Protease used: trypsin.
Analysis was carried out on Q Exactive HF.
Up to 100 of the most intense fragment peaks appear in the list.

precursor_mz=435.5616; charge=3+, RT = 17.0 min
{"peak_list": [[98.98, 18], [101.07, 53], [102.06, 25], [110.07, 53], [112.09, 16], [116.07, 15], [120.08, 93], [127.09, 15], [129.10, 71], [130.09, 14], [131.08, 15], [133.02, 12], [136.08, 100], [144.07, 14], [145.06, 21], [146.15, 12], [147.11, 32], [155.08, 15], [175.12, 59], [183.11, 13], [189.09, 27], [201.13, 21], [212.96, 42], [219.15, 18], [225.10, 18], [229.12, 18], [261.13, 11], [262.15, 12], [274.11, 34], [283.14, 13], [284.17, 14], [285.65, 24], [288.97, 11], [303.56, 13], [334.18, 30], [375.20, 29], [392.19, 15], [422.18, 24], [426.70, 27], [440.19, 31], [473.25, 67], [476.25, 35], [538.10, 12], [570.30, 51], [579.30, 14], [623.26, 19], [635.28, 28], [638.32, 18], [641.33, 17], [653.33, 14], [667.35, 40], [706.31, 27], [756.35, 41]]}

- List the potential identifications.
  1. GPQVQQPPPSNR | 99%

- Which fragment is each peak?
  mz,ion
101.07,immonium Q
112.09,immonium R-NH3
127.09,a_2
155.08,b_2
175.12,y_1
283.14,b_3
285.65,y_5 2+
334.18,y_6 2+
473.25,y_4
570.30,y_5
638.32,b_6
667.35,y_6